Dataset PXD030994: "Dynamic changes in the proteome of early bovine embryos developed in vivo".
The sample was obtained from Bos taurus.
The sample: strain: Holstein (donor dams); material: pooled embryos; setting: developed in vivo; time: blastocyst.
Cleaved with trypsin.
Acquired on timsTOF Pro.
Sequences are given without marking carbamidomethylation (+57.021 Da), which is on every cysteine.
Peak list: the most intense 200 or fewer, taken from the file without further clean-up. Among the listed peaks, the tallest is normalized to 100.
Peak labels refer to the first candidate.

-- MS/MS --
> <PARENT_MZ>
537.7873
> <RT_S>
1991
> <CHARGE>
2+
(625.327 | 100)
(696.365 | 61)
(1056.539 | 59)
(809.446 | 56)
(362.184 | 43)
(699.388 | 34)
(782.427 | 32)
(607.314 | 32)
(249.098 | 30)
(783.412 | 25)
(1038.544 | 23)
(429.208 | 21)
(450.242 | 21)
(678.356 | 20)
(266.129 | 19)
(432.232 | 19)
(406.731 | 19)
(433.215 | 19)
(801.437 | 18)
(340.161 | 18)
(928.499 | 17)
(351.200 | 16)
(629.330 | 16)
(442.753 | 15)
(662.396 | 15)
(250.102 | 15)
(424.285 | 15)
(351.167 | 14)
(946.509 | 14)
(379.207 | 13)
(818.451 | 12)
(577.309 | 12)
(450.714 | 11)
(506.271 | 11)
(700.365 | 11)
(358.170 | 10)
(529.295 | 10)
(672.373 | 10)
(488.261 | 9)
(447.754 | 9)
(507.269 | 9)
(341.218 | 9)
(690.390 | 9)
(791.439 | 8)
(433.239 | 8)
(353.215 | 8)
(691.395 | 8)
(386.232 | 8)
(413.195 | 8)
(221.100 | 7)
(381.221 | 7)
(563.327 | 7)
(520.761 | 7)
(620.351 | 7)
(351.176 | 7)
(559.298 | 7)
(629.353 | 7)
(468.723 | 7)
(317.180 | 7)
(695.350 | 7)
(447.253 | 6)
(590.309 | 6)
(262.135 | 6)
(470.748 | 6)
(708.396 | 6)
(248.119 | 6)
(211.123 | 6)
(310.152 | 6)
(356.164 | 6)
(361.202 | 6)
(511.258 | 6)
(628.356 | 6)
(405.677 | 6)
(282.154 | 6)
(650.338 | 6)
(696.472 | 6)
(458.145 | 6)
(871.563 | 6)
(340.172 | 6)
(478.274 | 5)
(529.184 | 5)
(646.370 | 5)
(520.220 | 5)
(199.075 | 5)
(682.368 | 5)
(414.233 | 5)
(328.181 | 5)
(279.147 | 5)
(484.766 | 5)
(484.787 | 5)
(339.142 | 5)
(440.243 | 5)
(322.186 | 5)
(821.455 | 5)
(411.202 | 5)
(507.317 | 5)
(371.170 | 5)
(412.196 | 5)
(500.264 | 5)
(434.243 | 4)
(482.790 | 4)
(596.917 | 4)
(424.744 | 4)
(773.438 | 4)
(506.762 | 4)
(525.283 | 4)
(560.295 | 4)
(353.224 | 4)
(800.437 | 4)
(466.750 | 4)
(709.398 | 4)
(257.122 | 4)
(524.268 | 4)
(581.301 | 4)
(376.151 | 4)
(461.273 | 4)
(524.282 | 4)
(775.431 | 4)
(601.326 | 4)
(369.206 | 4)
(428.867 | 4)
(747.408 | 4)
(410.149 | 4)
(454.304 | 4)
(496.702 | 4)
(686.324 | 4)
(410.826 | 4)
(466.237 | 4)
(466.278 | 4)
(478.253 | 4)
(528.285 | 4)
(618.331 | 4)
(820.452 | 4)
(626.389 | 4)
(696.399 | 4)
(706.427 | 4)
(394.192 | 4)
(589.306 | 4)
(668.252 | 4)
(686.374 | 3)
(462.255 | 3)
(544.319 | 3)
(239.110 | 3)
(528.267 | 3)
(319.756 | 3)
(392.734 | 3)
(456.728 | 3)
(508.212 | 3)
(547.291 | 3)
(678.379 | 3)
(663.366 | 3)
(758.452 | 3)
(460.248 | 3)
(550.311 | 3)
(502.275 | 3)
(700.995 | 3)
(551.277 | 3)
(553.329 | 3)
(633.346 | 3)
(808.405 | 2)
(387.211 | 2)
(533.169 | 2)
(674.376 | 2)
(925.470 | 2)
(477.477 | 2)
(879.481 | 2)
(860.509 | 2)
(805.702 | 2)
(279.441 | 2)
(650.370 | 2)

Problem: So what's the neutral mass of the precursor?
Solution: 1073.560 Da. Working: subtract the proton mass 1.00728 from the m/z, then multiply by 2.

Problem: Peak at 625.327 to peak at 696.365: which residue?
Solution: Observed difference: 71.038. Matching residue: alanine (A). Residue mass: 71.037.

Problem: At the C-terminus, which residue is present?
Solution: T, that is, threonine.

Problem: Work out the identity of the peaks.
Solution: [(239.110, "y2-H2O"), (249.098, "b2-NH3"), (257.122, "y2"), (266.129, "b2"), (310.152, "int. ATH"), (322.186, "int. HLA"), (340.161, "y3-H2O"), (358.170, "y3"), (361.202, "b3-H2O"), (362.184, "b3-NH3"), (379.207, "b3"), (411.202, "y4-H2O"), (429.208, "y4"), (432.232, "b4-H2O"), (433.215, "b4-NH3"), (450.242, "b4"), (478.253, "b9^2"), (506.271, "int. PVATH"), (528.267, "y5"), (529.295, "b5-H2O"), (547.291, "b5"), (607.314, "y6-H2O"), (625.327, "y6"), (628.356, "b6-H2O"), (629.330, "b6-NH3"), (646.370, "b6"), (678.356, "y7-H2O"), (696.365, "y7"), (699.388, "b7-H2O"), (700.365, "b7-NH3"), (791.439, "y8-H2O"), (800.437, "b8-H2O"), (809.446, "y8"), (818.451, "b8"), (928.499, "y9-H2O"), (946.509, "y9")]

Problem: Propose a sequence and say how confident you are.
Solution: QHLAPVATHT
Chance of being right: 0.99
Next best: none

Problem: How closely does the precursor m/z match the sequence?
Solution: The mass error is -1.6 ppm, as the calculated m/z is 537.7882.

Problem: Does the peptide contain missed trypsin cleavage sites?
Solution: No site was missed.

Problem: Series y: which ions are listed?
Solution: y2, y3, y4, y5, y6, y7, y8 and y9.

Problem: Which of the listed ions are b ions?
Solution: b2, b3, b4, b5, b6, b8 and b9.